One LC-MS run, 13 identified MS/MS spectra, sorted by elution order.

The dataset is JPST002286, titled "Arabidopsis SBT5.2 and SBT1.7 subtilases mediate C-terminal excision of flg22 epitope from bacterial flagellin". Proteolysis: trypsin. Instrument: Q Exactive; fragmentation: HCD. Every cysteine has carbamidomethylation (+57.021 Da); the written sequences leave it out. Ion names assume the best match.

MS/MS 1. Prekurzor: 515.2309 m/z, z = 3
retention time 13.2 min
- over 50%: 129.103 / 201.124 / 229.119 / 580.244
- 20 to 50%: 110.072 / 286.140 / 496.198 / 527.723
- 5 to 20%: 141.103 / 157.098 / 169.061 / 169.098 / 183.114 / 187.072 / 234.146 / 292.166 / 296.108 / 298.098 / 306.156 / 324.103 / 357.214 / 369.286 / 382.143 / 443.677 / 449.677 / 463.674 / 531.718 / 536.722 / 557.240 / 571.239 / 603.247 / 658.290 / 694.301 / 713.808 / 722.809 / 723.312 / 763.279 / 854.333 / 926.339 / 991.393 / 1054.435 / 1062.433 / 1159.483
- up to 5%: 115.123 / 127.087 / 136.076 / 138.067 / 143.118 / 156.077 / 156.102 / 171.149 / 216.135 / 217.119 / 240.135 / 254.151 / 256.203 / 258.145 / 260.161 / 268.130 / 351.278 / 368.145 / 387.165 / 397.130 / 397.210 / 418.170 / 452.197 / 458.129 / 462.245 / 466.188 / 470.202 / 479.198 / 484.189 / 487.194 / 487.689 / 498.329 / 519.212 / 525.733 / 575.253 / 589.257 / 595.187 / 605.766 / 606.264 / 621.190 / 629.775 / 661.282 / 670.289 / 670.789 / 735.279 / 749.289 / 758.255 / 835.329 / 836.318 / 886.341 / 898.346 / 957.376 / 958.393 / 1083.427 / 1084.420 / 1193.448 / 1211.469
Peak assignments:
234.146 → y2 +KS
397.210 → y3 +Y
557.240 → y4 +C
694.301 → y5 +H
854.333 → y6 +C
991.393 → y7 +H
496.198 → y7 2+
1062.433 → y8 +A
531.718 → y8 2+
1159.483 → y9 +P
580.244 → y9 2+
629.775 → y10 2+ +V
658.290 → y11 2+ +G
722.809 → y12 2+ +E
229.119 → b2 +VE
286.140 → b3 +G
216.135 → y2-H2O
217.119 → y2-NH3
836.318 → y6-H2O
487.194 → y7-H2O 2+
487.689 → y7-NH3 2+
571.239 → y9-H2O 2+
713.808 → y12-H2O 2+
268.130 → b3-H2O
201.124 → a2
258.145 → a3
129.103 → internal GV-CO
141.103 → internal PA-CO
157.098 → internal GV
169.061 → internal EG-H2O
169.098 → internal PA
187.072 → internal EG
254.151 → internal GVP
292.166 → internal YK
296.108 → internal CY-CO
298.098 → internal HC
306.156 → internal PAH
324.103 → internal CY
452.197 → internal CYK
458.129 → internal CHC
466.188 → internal PAHC
589.257 → internal HCYK
595.187 → internal HCHC
603.247 → internal PAHCH
621.190 → internal CHCY
763.279 → internal PAHCHC
110.072 → imm(H)
136.076 → imm(Y)
723.312 → y12 2+ 13C
Proposed peptides:
  VEGVPAHCHCYKS - 99%
Matched intensity: 74%
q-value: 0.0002
Neutral mass: 1542.671 Da
Residues whose order the peaks leave open: K12-S13

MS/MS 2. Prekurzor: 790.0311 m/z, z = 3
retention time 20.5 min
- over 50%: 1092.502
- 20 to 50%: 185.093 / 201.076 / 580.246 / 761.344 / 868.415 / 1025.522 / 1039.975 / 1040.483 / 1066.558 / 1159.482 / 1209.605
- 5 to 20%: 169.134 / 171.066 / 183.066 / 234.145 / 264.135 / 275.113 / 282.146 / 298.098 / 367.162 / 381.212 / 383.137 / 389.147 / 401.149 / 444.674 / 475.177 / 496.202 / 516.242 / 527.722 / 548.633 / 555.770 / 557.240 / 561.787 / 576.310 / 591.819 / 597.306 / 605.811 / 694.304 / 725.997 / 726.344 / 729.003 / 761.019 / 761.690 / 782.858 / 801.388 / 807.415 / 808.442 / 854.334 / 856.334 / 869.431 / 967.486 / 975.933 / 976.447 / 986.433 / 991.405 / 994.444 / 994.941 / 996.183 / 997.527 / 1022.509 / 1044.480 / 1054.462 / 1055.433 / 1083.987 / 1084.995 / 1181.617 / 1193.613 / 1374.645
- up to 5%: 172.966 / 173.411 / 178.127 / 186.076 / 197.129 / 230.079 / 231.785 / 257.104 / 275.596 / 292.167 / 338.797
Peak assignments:
234.145 → y2 +KS
557.240 → y4 +CY
694.304 → y5 +H
854.334 → y6 +C
991.405 → y7 +H
496.202 → y7 2+
1159.482 → y9 +PA
580.246 → y9 2+
994.444 → y17 2+
1092.502 → y19 2+ +PV
761.019 → y20 3+ +P
185.093 → b2 +SP
282.146 → b3 +P
381.212 → b4 +V
555.770 → b11 2+
1209.605 → b12 +V
986.433 → b18 2+
1083.987 → y19-NH3 2+
264.135 → b3-H2O
1181.617 → a12
994.941 → y17 2+ 13C
Proposed peptides:
  SPPVCAGRVEGVPAHCHCYKS - 99%
Matched intensity: 42%
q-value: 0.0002
Neutral mass: 2367.071 Da
Residues whose order the peaks leave open: C5-G11, P13-A14, K20-S21

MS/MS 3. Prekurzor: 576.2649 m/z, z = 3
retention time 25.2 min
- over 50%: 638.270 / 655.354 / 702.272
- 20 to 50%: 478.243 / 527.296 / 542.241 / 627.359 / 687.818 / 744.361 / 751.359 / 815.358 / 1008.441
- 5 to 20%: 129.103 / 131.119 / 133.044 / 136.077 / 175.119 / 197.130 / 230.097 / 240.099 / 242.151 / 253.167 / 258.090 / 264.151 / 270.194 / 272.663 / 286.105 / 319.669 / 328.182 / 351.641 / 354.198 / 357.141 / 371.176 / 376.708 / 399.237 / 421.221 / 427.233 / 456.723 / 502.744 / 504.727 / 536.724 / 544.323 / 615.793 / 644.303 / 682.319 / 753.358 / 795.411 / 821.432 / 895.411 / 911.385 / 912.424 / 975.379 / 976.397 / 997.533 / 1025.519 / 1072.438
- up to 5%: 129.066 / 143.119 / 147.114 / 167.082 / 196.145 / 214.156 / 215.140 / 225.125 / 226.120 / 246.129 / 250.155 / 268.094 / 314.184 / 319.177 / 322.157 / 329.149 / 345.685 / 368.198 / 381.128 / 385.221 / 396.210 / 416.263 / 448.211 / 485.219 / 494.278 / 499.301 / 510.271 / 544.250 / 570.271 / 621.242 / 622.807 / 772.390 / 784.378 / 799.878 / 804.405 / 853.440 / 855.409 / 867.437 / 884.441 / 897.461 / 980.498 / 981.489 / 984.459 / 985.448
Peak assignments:
175.119 → y1 +R
322.157 → y2 +M[+15.9949]
485.219 → y3 +Y
542.241 → y4 +G
702.272 → y5 +C
351.641 → y5 2+
815.358 → y6 +L
975.379 → y7 +C
1072.438 → y8 +P
536.724 → y8 2+
270.194 → b2 +LR
399.237 → b3 +E
527.296 → b4 +Q
264.151 → b4 2+
655.354 → b5 +Q
328.182 → b5 2+
376.708 → b6 2+ +P
456.723 → b7 2+ +C
1025.519 → b8 +L
421.221 → y3-CH4SO
478.243 → y4-CH4SO
638.270 → y5-CH4SO
751.359 → y6-CH4SO
911.385 → y7-CH4SO
1008.441 → y8-CH4SO
504.727 → y8-CH4SO 2+
253.167 → b2-NH3
510.271 → b4-NH3
319.177 → b5-H2O 2+
319.669 → b5-NH3 2+
368.198 → b6-NH3 2+
895.411 → b7-NH3
448.211 → b7-NH3 2+
499.301 → a4
627.359 → a5
997.533 → a8
226.120 → internal QP
230.097 → internal PC-CO
258.090 → internal PC
371.176 → internal PCL
133.044 → imm(C(cam))
136.077 → imm(Y)
Proposed peptides:
  LREQQPCLCGYM[+15.9949]R - 99%
Matched intensity: 65%
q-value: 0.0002
Neutral mass: 1725.773 Da
Residues whose order the peaks leave open: L1-R2

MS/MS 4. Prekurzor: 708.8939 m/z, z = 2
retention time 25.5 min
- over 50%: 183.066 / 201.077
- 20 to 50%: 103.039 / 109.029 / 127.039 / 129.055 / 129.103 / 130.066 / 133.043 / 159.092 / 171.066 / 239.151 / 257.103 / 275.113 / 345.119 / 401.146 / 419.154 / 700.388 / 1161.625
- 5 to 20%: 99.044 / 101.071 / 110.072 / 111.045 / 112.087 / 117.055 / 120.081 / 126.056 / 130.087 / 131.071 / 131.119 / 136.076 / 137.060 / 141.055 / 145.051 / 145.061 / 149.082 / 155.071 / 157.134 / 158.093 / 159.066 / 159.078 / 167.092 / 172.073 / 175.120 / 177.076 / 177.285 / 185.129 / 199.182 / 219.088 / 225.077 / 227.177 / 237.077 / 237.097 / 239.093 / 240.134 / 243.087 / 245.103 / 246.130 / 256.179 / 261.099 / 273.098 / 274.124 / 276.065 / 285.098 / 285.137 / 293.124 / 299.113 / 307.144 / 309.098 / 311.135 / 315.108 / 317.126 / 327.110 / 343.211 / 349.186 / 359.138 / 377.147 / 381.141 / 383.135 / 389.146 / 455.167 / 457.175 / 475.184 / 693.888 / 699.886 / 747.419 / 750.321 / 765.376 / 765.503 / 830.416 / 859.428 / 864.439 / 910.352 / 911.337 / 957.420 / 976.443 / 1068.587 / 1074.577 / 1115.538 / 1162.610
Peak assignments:
175.120 → y1 +R
349.186 → y3 +SS
765.376 → y7
864.439 → y8 +V
1074.577 → y10 +PI
1161.625 → y11 +S
256.179 → b2 +VR
343.211 → b3 +S
765.503 → b7
158.093 → y1-NH3
239.151 → b2-NH3
699.886 → parent-H2O 2+
700.388 → parent-NH3 2+
112.087 → imm(R-NH3)
Proposed peptides:
  VRSPIVISSESSR - 90%
Matched intensity: 14%
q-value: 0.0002
Neutral mass: 1415.773 Da
Residues whose order the peaks leave open: V1-R2, P4-I5, S8-E10

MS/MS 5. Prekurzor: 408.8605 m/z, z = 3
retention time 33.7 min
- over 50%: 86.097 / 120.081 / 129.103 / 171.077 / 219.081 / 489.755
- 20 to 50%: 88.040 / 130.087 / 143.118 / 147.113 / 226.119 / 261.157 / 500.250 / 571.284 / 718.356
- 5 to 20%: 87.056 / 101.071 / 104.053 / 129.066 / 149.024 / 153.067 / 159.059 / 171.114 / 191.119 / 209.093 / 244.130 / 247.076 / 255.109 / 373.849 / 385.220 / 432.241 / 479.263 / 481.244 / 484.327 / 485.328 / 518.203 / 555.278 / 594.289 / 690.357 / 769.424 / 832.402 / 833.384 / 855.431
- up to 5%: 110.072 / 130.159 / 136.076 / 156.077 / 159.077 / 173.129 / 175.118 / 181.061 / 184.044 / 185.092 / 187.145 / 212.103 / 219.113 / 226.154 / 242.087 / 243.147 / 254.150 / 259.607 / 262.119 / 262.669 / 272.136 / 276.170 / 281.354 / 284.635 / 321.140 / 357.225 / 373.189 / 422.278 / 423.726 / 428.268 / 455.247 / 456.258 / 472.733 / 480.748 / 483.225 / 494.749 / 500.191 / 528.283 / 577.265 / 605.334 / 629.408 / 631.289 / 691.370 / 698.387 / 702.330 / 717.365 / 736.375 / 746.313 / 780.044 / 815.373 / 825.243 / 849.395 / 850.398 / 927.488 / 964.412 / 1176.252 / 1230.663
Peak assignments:
147.113 → y1 +K
261.157 → y2 +N
479.263 → y4 +AF
594.289 → y5 +D
432.241 → y7 2+ +RL
489.755 → y8 2+ +D
555.278 → y9 2+ +M
247.076 → b2 +DM
518.203 → b4 +DR
259.607 → b4 2+
631.289 → b5 +L
746.313 → b6 +D
964.412 → b8 +AF
129.103 → y1-H2O
130.087 → y1-NH3
243.147 → y2-H2O
244.130 → y2-NH3
577.265 → y5-NH3
690.357 → y6-NH3
423.726 → y7-NH3 2+
480.748 → y8-H2O 2+
481.244 → y8-NH3 2+
500.191 → b4-H2O
88.040 → a1
219.081 → a2
191.119 → internal AF-CO
219.113 → internal AF
262.119 → internal FN
272.136 → internal DR
385.220 → internal DRL
456.258 → internal RLDA
500.250 → internal DRLD
86.097 → imm(L/I)
87.056 → imm(N)
104.053 → imm(M)
120.081 → imm(F)
Proposed peptides:
  DMDRLDAFNK - 99%
Matched intensity: 57%
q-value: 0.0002
Neutral mass: 1223.560 Da
Residues whose order the peaks leave open: A7-F8

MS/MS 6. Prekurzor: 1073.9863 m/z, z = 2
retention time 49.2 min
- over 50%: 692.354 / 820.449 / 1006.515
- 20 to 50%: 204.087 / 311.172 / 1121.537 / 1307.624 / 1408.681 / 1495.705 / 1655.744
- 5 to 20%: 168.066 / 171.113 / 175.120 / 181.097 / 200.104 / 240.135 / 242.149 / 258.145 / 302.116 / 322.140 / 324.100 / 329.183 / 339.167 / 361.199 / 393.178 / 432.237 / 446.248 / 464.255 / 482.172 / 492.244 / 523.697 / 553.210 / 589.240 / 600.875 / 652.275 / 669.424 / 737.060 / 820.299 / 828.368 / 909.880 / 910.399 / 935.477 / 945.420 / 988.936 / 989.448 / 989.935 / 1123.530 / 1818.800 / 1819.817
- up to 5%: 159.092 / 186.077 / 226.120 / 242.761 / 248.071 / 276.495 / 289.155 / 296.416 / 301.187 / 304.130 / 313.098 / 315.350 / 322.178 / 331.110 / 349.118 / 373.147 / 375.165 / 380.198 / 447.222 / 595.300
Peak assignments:
175.120 → y1 +R
361.199 → y2 +W
432.237 → y3 +A
595.300 → y4 +Y
692.354 → y5 +P
820.449 → y6 +K
935.477 → y7 +D
1006.515 → y8 +A
1121.537 → y9 +D
1307.624 → y10 +W
1408.681 → y11 +T
1495.705 → y12 +S
1655.744 → y13 +C
828.368 → y13 2+
1818.800 → y14 +Y
945.420 → y15 2+ +A
988.936 → y16 2+ +S
171.113 → b2 +AV
258.145 → b3 +S
329.183 → b4 +A
492.244 → b5 +Y
652.275 → b6 +C
240.135 → b3-H2O
311.172 → b4-H2O
301.187 → a4
464.255 → a5
248.071 → internal CS
302.116 → internal WD
304.130 → internal SAY-H2O
322.140 → internal SAY
324.100 → internal YC
331.110 → internal CST-H2O
349.118 → internal CST
375.165 → internal STW
482.172 → internal SAYC
159.092 → imm(W)
1819.817 → y14 13C
Proposed peptides:
  AVSAYCSTWDADKPYAWR - 99%
Matched intensity: 77%
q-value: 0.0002
Neutral mass: 2145.958 Da
Residues whose order the peaks leave open: A1-V2

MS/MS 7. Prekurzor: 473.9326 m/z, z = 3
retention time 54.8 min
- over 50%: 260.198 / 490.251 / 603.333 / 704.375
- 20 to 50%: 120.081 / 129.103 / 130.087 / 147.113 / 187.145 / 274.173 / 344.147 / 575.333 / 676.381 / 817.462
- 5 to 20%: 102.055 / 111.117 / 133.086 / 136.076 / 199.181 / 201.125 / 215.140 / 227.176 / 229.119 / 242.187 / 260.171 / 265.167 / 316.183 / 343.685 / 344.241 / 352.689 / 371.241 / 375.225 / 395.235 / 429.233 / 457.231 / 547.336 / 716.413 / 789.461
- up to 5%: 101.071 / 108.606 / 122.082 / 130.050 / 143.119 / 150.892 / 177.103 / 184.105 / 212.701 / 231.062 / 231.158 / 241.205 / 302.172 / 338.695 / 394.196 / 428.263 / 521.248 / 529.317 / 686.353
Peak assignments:
147.113 → y1 +K
260.198 → y2 +I
375.225 → y3 +D
490.251 → y4 +D
603.333 → y5 +I
302.172 → y5 2+
215.140 → b2 +TL
371.241 → b3 +R
428.263 → b4 +G
575.333 → b5 +F
704.375 → b6 +E
352.689 → b6 2+
817.462 → b7 +L
129.103 → y1-H2O
130.087 → y1-NH3
242.187 → y2-H2O
343.685 → b6-H2O 2+
187.145 → a2
547.336 → a5
676.381 → a6
789.461 → a7
199.181 → internal LI-CO
201.125 → internal ID-CO
227.176 → internal LI
229.119 → internal ID
231.062 → internal DD
344.147 → internal IDD
457.231 → internal LIDD
102.055 → imm(E)
120.081 → imm(F)
Proposed peptides:
  TLRGFELIDDIK - 99%
Matched intensity: 82%
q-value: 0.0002
Neutral mass: 1418.776 Da
Residues whose order the peaks leave open: T1-L2

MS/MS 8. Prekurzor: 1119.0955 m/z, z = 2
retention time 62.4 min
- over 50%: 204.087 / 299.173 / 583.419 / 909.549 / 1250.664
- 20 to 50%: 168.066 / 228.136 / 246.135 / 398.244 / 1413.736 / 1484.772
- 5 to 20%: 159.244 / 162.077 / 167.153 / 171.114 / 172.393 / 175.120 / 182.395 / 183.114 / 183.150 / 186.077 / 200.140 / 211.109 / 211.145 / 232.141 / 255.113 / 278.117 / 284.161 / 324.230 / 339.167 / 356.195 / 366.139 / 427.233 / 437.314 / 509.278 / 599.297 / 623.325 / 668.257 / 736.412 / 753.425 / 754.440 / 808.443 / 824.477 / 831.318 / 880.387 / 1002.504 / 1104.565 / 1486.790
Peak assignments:
583.419 → y5
909.549 → y8 +PND
1250.664 → y11 +PED
1413.736 → y12 +Y
1484.772 → y13 +A
171.114 → b2 +AV
299.173 → b3 +Q
398.244 → b4 +V
753.425 → b7 +QNL
824.477 → b8 +A
509.278 → b5-NH3
623.325 → b6-NH3
736.412 → b7-NH3
183.150 → internal PL-CO
200.140 → internal VQ-CO
211.145 → internal PL
228.136 → internal VQ
324.230 → internal PLL
356.195 → internal QVQ
427.233 → internal QNLA
437.314 → internal PLLL
668.257 → internal PEDPND
Proposed peptides:
  AVQVQNLAYPEDPNDPLLLK - 90%
Matched intensity: 63%
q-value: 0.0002
Neutral mass: 2236.176 Da
Residues whose order the peaks leave open: A1-V2, Q5-L7, P10-D12, P13-D15, P16-K20

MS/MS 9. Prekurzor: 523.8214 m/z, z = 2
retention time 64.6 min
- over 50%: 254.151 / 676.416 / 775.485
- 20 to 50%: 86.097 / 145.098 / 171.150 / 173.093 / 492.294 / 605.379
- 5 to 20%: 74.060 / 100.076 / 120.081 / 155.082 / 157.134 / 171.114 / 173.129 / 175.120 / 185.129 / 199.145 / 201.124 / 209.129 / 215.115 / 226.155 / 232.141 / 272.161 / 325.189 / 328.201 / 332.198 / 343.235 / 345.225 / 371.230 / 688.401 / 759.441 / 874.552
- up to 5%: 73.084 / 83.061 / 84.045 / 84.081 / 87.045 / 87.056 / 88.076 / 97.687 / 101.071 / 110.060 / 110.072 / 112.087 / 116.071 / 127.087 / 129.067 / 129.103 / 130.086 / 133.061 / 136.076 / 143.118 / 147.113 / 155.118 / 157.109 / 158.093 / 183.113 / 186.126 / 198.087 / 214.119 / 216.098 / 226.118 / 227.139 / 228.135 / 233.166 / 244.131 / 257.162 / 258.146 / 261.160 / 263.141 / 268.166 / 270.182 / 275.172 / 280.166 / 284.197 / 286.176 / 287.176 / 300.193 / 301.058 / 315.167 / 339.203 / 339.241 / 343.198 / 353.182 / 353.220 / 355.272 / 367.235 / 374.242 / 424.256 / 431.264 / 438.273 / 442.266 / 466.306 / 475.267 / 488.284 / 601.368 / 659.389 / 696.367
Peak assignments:
175.120 → y1 +R
232.141 → y2 +G
345.225 → y3 +L
492.294 → y4 +F
605.379 → y5 +L
676.416 → y6 +A
775.485 → y7 +V
874.552 → y8 +V
173.093 → b2 +AT
272.161 → b3 +V
371.230 → b4 +V
442.266 → b5 +A
157.109 → y1-H2O
158.093 → y1-NH3
215.115 → y2-NH3
328.201 → y3-NH3
475.267 → y4-NH3
659.389 → y6-NH3
155.082 → b2-H2O
254.151 → b3-H2O
353.220 → b4-H2O
424.256 → b5-H2O
145.098 → a2
343.235 → a4
143.118 → internal VA-CO
171.114 → internal VA
171.150 → internal VV-CO
173.129 → internal TV-CO
183.113 → internal TV-H2O
199.145 → internal VV
201.124 → internal TV
233.166 → internal LF-CO
261.160 → internal LF
270.182 → internal VVA
284.197 → internal VAL
300.193 → internal TVV
332.198 → internal ALF
431.264 → internal VALF
74.060 → imm(T)
86.097 → imm(L/I)
112.087 → imm(R-NH3)
120.081 → imm(F)
Proposed peptides:
  ATVVALFLGR - 99%
Matched intensity: 77%
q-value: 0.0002
Neutral mass: 1045.628 Da
Residues whose order the peaks leave open: A1-T2
Probable second peptide in the scan: ALTVNTNVASLNVQK, charge 3, m/z 524.63; its peaks: y1 147.113, b2 185.129, y2 275.172, b3 286.176, y3 374.242, y4 488.284, y5 601.368, y6 688.401, y7 759.441

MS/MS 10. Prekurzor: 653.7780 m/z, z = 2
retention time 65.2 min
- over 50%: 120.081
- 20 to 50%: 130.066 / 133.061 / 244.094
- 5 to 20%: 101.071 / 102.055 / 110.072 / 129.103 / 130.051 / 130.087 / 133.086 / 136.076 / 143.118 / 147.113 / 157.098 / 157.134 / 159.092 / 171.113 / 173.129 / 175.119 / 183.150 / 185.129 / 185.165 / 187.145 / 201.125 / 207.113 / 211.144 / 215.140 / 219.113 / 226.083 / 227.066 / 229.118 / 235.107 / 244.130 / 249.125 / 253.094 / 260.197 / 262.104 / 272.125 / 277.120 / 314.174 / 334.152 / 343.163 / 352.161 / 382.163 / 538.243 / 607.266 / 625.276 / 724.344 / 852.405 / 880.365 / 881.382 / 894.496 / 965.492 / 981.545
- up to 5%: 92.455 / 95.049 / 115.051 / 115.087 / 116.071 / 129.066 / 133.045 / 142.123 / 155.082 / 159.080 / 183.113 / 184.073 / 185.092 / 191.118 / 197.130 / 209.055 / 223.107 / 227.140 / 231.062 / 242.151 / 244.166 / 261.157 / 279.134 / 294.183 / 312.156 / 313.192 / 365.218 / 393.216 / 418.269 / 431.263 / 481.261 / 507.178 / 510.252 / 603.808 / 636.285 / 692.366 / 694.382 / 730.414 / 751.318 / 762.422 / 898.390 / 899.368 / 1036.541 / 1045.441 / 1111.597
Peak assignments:
133.061 → y1 +N
262.104 → y2 +E
253.094 → b2 +HD
352.161 → b3 +V
538.243 → b4 +W
625.276 → b5 +S
898.390 → b7 +WS
115.051 → y1-H2O
244.094 → y2-H2O
334.152 → b3-H2O
607.266 → b5-H2O
102.055 → imm(E)
110.072 → imm(H)
120.081 → imm(F)
159.092 → imm(W)
Proposed peptides:
  HDVWSWSFEN - 99%
Matched intensity: 34%
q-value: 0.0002
Neutral mass: 1305.541 Da
Residues whose order the peaks leave open: H1-D2, W6-S7

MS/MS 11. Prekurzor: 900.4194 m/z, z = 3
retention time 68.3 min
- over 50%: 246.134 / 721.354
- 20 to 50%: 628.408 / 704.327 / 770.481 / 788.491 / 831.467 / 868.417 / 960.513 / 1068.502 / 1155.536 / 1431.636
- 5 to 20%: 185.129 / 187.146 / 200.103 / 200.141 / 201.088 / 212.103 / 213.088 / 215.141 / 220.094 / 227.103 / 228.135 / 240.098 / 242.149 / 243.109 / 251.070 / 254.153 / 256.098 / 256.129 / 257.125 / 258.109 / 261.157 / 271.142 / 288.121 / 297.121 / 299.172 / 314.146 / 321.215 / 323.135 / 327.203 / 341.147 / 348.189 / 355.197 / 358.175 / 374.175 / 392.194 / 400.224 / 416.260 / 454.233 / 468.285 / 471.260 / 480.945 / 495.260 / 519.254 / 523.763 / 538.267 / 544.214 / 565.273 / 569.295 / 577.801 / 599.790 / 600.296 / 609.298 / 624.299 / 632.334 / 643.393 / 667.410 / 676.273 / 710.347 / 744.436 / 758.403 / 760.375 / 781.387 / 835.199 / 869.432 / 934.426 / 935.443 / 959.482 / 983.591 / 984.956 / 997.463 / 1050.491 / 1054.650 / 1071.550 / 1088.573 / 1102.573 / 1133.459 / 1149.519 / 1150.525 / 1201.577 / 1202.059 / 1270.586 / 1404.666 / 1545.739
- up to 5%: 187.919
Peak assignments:
261.157 → y2 +NK
348.189 → y3 +S
495.260 → y4 +F
624.299 → y5 +E
721.354 → y6 +P
868.417 → y7 +F
997.463 → y8 +E
1068.502 → y9 +A
1155.536 → y10 +S
1150.525 → y19 2+
299.172 → b3 +GIQ
400.224 → b4 +T
1050.491 → b9
704.327 → y6-NH3
288.121 → internal SAE
374.175 → internal EFP
Proposed peptides:
  GIQTSEDYRFYAISAEFPEFSNK - 90%
Matched intensity: 26%
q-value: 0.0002
Neutral mass: 2698.236 Da
Residues whose order the peaks leave open: G1-Q3, S5-R9, F10-I13, N22-K23

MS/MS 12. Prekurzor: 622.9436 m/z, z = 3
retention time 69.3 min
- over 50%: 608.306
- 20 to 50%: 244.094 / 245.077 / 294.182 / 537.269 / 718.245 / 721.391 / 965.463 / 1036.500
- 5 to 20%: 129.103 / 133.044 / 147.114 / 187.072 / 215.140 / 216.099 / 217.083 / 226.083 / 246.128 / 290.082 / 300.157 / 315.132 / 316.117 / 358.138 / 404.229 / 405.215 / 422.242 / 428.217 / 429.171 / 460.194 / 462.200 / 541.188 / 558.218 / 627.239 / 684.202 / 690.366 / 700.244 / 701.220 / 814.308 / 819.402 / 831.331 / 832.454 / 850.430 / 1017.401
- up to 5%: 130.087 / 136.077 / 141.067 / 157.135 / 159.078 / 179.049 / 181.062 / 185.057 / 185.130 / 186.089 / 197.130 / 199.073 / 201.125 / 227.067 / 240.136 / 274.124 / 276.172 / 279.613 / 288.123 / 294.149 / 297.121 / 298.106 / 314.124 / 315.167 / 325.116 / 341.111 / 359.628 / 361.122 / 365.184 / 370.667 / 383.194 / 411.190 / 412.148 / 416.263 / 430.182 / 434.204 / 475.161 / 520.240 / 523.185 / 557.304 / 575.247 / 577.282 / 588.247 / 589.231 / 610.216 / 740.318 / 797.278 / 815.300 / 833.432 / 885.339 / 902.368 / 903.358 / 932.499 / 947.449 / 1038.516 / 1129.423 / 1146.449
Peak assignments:
147.114 → y1 +K
294.182 → y2 +F
422.242 → y3 +Q
537.269 → y4 +D
608.306 → y5 +A
721.391 → y6 +I
850.430 → y7 +E
965.463 → y8 +D
1036.500 → y9 +A
244.094 → b2 +NE
358.138 → b3 +N
429.171 → b4 +A
558.218 → b5 +E
718.245 → b6 +C
831.331 → b7 +L
902.368 → b8 +A
1017.401 → b9 +D
1146.449 → b10 +E
129.103 → y1-H2O
130.087 → y1-NH3
276.172 → y2-H2O
404.229 → y3-H2O
405.215 → y3-NH3
520.240 → y4-NH3
947.449 → y8-H2O
226.083 → b2-H2O
227.067 → b2-NH3
341.111 → b3-NH3
412.148 → b4-NH3
541.188 → b5-NH3
700.244 → b6-H2O
701.220 → b6-NH3
814.308 → b7-NH3
885.339 → b8-NH3
1129.423 → b10-NH3
216.099 → a2
157.135 → internal LA-CO
159.078 → internal AD-CO
185.130 → internal LA
186.089 → internal NA
187.072 → internal AD
217.083 → internal DE-CO
245.077 → internal DE
246.128 → internal CL-CO
274.124 → internal CL
290.082 → internal EC
297.121 → internal ENA-H2O
298.106 → internal ADE-H2O
300.157 → internal LAD
315.132 → internal ENA
316.117 → internal ADE
428.217 → internal IADQ
462.200 → internal ADQF
475.161 → internal NAEC
133.044 → imm(C(cam))
Proposed peptides:
  NENAECLADEIADQFK - 99%
Matched intensity: 79%
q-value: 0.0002
Neutral mass: 1865.809 Da
Residues whose order the peaks leave open: N1-E2

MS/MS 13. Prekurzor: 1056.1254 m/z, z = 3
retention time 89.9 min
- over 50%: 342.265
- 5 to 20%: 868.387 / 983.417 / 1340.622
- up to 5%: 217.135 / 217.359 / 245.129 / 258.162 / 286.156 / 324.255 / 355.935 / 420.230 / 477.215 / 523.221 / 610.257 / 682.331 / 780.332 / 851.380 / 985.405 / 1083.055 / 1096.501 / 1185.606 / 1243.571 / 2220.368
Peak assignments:
420.230 → y3 +CLK
682.331 → y5 +FD
868.387 → y7 +GE
983.417 → y8 +D
1096.501 → y9 +I
1243.571 → y10 +F
1340.622 → y11 +P
286.156 → b2 +WV
851.380 → b7-H2O
258.162 → a2
523.221 → internal PFYD
610.257 → internal PFYDS
Proposed peptides:
  WVFDASYPFYDSSTCPFIDGEFDCLK - 90%
Matched intensity: 31%
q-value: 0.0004
Neutral mass: 3165.354 Da
Residues whose order the peaks leave open: W1-V2, F3-C15, G20-E21, F22-D23, C24-K26